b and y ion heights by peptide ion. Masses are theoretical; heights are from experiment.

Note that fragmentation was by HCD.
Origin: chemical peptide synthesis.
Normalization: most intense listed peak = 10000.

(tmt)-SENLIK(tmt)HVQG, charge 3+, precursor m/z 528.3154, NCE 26
[
Mz 204.098 | int 1000 | id y2
Mz 303.166 | int 700 | id y3
Mz 399.245 | int 400 | id y5²⁺
Mz 440.225 | int 1300 | id y4
Mz 446.245 | int 300 | id b2
Mz 455.787 | int 300 | id y6²⁺
Mz 560.288 | int 1300 | id b3
Mz 569.351 | int 200 | id y8²⁺
Mz 572.361 | int 10000 | id b6²⁺
Mz 640.890 | int 8799 | id b7²⁺
Mz 673.372 | int 2200 | id b4
Mz 690.424 | int 3701 | id b8²⁺
Mz 786.456 | int 400 | id b5
Mz 797.483 | int 1700 | id y5
]

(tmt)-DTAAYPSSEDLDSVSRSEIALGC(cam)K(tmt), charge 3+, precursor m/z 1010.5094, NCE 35
[
Mz 345.197 | int 4299 | id b1
Mz 376.276 | int 2200 | id y1
Mz 446.245 | int 2900 | id b2
Mz 517.282 | int 5000 | id b3
Mz 536.306 | int 900 | id y2
Mz 588.319 | int 10000 | id b4
Mz 593.328 | int 3401 | id y3
Mz 631.858 | int 300 | id y9²⁺
Mz 675.374 | int 200 | id y10²⁺
Mz 706.412 | int 1600 | id y4
Mz 724.908 | int 300 | id y11²⁺
Mz 751.382 | int 7998 | id b5
Mz 768.424 | int 8599 | id y12²⁺
Mz 777.449 | int 2200 | id y5
Mz 825.938 | int 400 | id y13²⁺
Mz 848.435 | int 200 | id b6
Mz 882.480 | int 3701 | id y14²⁺
Mz 890.533 | int 1200 | id y6
Mz 935.467 | int 400 | id b7
Mz 939.993 | int 900 | id y15²⁺
Mz 962.460 | int 300 | id b16²⁺
Mz 1019.576 | int 400 | id y7
Mz 1022.499 | int 300 | id b8
Mz 1048.031 | int 200 | id y17²⁺
Mz 1070.498 | int 600 | id b18²⁺
Mz 1091.547 | int 400 | id y18²⁺
Mz 1106.608 | int 1000 | id y8
Mz 1127.040 | int 300 | id b19²⁺
Mz 1140.073 | int 3999 | id y19²⁺
Mz 1151.542 | int 300 | id b9
Mz 1162.558 | int 300 | id b20²⁺
Mz 1221.605 | int 800 | id y20²⁺
Mz 1257.123 | int 800 | id y21²⁺
Mz 1266.569 | int 1100 | id b10
Mz 1292.642 | int 600 | id y22²⁺
Mz 1343.166 | int 500 | id y23²⁺
Mz 1494.680 | int 800 | id b12
Mz 1535.841 | int 400 | id y12
]

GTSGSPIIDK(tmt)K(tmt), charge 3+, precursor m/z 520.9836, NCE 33
[
Mz 159.076 | int 300 | id b2
Mz 367.270 | int 1000 | id y2²⁺
Mz 376.276 | int 800 | id y1
Mz 390.162 | int 300 | id b5
Mz 424.784 | int 900 | id y3²⁺
Mz 481.326 | int 2500 | id y4²⁺
Mz 537.868 | int 900 | id y5²⁺
Mz 586.394 | int 10000 | id y6²⁺
Mz 629.910 | int 1000 | id y7²⁺
Mz 658.421 | int 1500 | id y8²⁺
Mz 701.937 | int 2200 | id y9²⁺
]

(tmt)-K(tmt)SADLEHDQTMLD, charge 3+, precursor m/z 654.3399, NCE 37
[
Mz 134.045 | int 123 | id y1
Mz 247.129 | int 1111 | id y2
Mz 294.218 | int 370 | id b1²⁺
Mz 337.734 | int 247 | id b2²⁺
Mz 373.252 | int 247 | id b3²⁺
Mz 430.766 | int 6787 | id b4²⁺
Mz 487.308 | int 2099 | id b5²⁺
Mz 551.829 | int 10000 | id b6²⁺
Mz 587.428 | int 247 | id b1
Mz 620.359 | int 1728 | id b7²⁺
Mz 677.872 | int 4075 | id b8²⁺
Mz 741.901 | int 494 | id b9²⁺
Mz 792.425 | int 123 | id b10²⁺
Mz 860.524 | int 494 | id b4
Mz 973.608 | int 123 | id b5
Mz 1102.651 | int 741 | id b6
]

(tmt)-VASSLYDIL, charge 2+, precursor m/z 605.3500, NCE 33
[
Mz 132.102 | int 300 | id y1
Mz 245.186 | int 800 | id y2
Mz 329.239 | int 400 | id b1
Mz 400.276 | int 300 | id b2
Mz 487.308 | int 500 | id b3
Mz 574.340 | int 2400 | id b4
Mz 687.424 | int 5498 | id b5
Mz 850.487 | int 800 | id b6
Mz 965.514 | int 10000 | id b7
Mz 1078.598 | int 200 | id b8
]

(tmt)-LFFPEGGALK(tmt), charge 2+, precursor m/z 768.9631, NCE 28
[
Mz 343.254 | int 4199 | id b1
Mz 376.276 | int 2100 | id y1
Mz 450.771 | int 800 | id y7²⁺
Mz 489.360 | int 700 | id y2
Mz 490.323 | int 5298 | id b2
Mz 524.305 | int 400 | id y8²⁺
Mz 560.397 | int 400 | id y3
Mz 617.418 | int 300 | id y4
Mz 637.391 | int 9199 | id b3
Mz 674.440 | int 2200 | id y5
Mz 734.444 | int 300 | id b4
Mz 803.482 | int 600 | id y6
Mz 863.486 | int 1600 | id b5
Mz 900.535 | int 10000 | id y7
Mz 920.508 | int 400 | id b6
Mz 1047.604 | int 3301 | id y8
Mz 1161.651 | int 800 | id b9
Mz 1194.672 | int 3601 | id y9
]

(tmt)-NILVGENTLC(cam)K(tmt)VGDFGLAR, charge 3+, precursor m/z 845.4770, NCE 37
[
Mz 175.119 | int 3601 | id y1
Mz 246.156 | int 500 | id y2
Mz 344.213 | int 7900 | id b1
Mz 359.240 | int 200 | id y3
Mz 416.262 | int 700 | id y4
Mz 457.297 | int 6099 | id b2
Mz 563.330 | int 10000 | id y5
Mz 570.381 | int 6001 | id b3
Mz 669.450 | int 2700 | id b4
Mz 676.371 | int 400 | id y10²⁺
Mz 678.357 | int 400 | id y6
Mz 726.471 | int 1100 | id b5
Mz 732.913 | int 200 | id y11²⁺
Mz 735.378 | int 1400 | id y7
Mz 783.437 | int 200 | id y12²⁺
Mz 834.447 | int 1000 | id y8
Mz 840.459 | int 400 | id y13²⁺
Mz 850.992 | int 300 | id b11²⁺
Mz 855.514 | int 1200 | id b6
Mz 900.526 | int 200 | id b12²⁺
Mz 933.491 | int 400 | id y15²⁺
Mz 969.557 | int 800 | id b7
Mz 983.025 | int 300 | id y16²⁺
Mz 986.551 | int 500 | id b14²⁺
Mz 1039.567 | int 300 | id y17²⁺
Mz 1070.604 | int 500 | id b8
Mz 1088.595 | int 300 | id b16²⁺
Mz 1096.109 | int 100 | id y18²⁺
Mz 1180.656 | int 200 | id b18²⁺
Mz 1183.688 | int 200 | id b9
Mz 1191.705 | int 500 | id y9
Mz 1343.719 | int 200 | id b10
Mz 1351.735 | int 600 | id y10
Mz 1464.819 | int 200 | id y11
Mz 1565.867 | int 200 | id y12
Mz 1679.910 | int 200 | id y13
Mz 1808.953 | int 200 | id y14
Mz 1865.974 | int 300 | id y15
Mz 1965.042 | int 200 | id y16
]

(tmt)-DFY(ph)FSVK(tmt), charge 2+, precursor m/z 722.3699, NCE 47
[
Mz 345.197 | int 10000 | id b1
Mz 376.276 | int 5698 | id y1
Mz 475.344 | int 900 | id y2
Mz 492.266 | int 3201 | id b2
Mz 562.376 | int 1300 | id y3
Mz 709.445 | int 600 | id y4
Mz 735.295 | int 1600 | id b3
Mz 882.364 | int 400 | id b4
Mz 969.396 | int 200 | id b5
]

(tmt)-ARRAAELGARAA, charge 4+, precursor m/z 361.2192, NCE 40
[
Mz 161.092 | int 700 | id y2
Mz 205.141 | int 2000 | id b3³⁺
Mz 228.820 | int 600 | id b4³⁺
Mz 229.158 | int 600 | id b2²⁺
Mz 252.499 | int 900 | id b5³⁺
Mz 295.514 | int 2300 | id b6³⁺
Mz 301.207 | int 300 | id b1
Mz 307.208 | int 400 | id b3²⁺
Mz 317.193 | int 1899 | id y3
Mz 329.189 | int 300 | id y10³⁺
Mz 333.208 | int 300 | id b7³⁺
Mz 342.727 | int 500 | id b4²⁺
Mz 352.215 | int 1801 | id b8³⁺
Mz 375.895 | int 300 | id b9³⁺
Mz 378.246 | int 800 | id b5²⁺
Mz 379.711 | int 400 | id y8²⁺
Mz 381.223 | int 600 | id y11³⁺
Mz 388.230 | int 2300 | id y4
Mz 442.767 | int 2100 | id b6²⁺
Mz 445.252 | int 10000 | id y5
Mz 457.308 | int 600 | id b2
Mz 499.309 | int 500 | id b7²⁺
Mz 527.820 | int 1801 | id b8²⁺
Mz 558.336 | int 1600 | id y6
Mz 563.338 | int 600 | id b9²⁺
Mz 687.378 | int 500 | id y7
Mz 758.416 | int 300 | id y8
]

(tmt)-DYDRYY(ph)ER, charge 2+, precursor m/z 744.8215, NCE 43
[
Mz 175.119 | int 10000 | id y1
Mz 304.162 | int 800 | id y2
Mz 345.197 | int 6201 | id b1
Mz 390.198 | int 1100 | id b4²⁺
Mz 433.681 | int 1400 | id y5²⁺
Mz 471.730 | int 400 | id b5²⁺
Mz 508.260 | int 1400 | id b2
Mz 547.191 | int 1300 | id y3
Mz 572.727 | int 2600 | id y7²⁺
Mz 593.244 | int 600 | id b6²⁺
Mz 623.287 | int 5601 | id b3
Mz 657.766 | int 1100 | id b7²⁺
Mz 710.255 | int 2900 | id y4
Mz 779.389 | int 500 | id b4
Mz 866.356 | int 1100 | id y5
Mz 1144.446 | int 700 | id y7
]

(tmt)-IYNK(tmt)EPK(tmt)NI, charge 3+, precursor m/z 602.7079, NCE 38
[
Mz 132.102 | int 200 | id y1
Mz 246.145 | int 200 | id y2
Mz 343.254 | int 6699 | id b1
Mz 350.731 | int 200 | id y4²⁺
Mz 489.313 | int 2000 | id b4²⁺
Mz 506.318 | int 2200 | id b2
Mz 553.834 | int 9902 | id b5²⁺
Mz 593.882 | int 1700 | id y6²⁺
Mz 620.361 | int 1300 | id b3
Mz 650.903 | int 2500 | id y7²⁺
Mz 700.456 | int 10000 | id y4
Mz 732.435 | int 7900 | id y8²⁺
Mz 780.990 | int 200 | id b7²⁺
Mz 829.498 | int 1400 | id y5
Mz 1106.661 | int 900 | id b5
]

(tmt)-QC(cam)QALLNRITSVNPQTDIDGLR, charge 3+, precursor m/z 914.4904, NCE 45
[
Mz 175.119 | int 6201 | id y1
Mz 288.203 | int 300 | id y2
Mz 345.224 | int 10000 | id y3
Mz 358.229 | int 2300 | id b1
Mz 460.251 | int 500 | id y4
Mz 518.259 | int 900 | id b2
Mz 573.336 | int 2900 | id y5
Mz 607.337 | int 400 | id b8²⁺
Mz 646.318 | int 2000 | id b3
Mz 688.362 | int 600 | id y6
Mz 717.355 | int 3701 | id b4
Mz 757.919 | int 600 | id b11²⁺
Mz 789.410 | int 800 | id y7
Mz 830.439 | int 2800 | id b5
Mz 864.475 | int 1200 | id b13²⁺
Mz 943.523 | int 1300 | id b6
Mz 1014.521 | int 1200 | id y9
Mz 1057.566 | int 500 | id b7
Mz 1128.564 | int 400 | id y10
Mz 1227.633 | int 400 | id y11
Mz 1314.665 | int 400 | id y12
]

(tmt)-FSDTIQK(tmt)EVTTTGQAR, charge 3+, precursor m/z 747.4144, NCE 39
[
Mz 175.119 | int 7598 | id y1
Mz 246.156 | int 1200 | id y2
Mz 374.215 | int 500 | id y3
Mz 377.239 | int 3899 | id b1
Mz 431.236 | int 1600 | id y4
Mz 464.271 | int 1400 | id b2
Mz 532.284 | int 1500 | id y5
Mz 579.298 | int 10000 | id b3
Mz 633.331 | int 1801 | id y6
Mz 639.877 | int 2100 | id b7²⁺
Mz 660.378 | int 1300 | id y10²⁺
Mz 680.345 | int 4299 | id b4
Mz 704.398 | int 4399 | id b8²⁺
Mz 724.407 | int 1400 | id y11²⁺
Mz 734.379 | int 3000 | id y7
Mz 753.932 | int 2300 | id b9²⁺
Mz 780.949 | int 600 | id y12²⁺
Mz 793.429 | int 2100 | id b5
Mz 804.456 | int 1100 | id b10²⁺
Mz 831.473 | int 3601 | id y13²⁺
Mz 833.448 | int 3201 | id y8
Mz 854.980 | int 700 | id b11²⁺
Mz 888.986 | int 600 | id y14²⁺
Mz 905.504 | int 400 | id b12²⁺
Mz 921.488 | int 1000 | id b6
Mz 932.502 | int 1600 | id y15²⁺
Mz 934.014 | int 800 | id b13²⁺
Mz 962.490 | int 2000 | id y9
Mz 998.044 | int 900 | id b14²⁺
Mz 1033.562 | int 2000 | id b15²⁺
Mz 1319.748 | int 400 | id y10
Mz 1447.807 | int 200 | id y11
]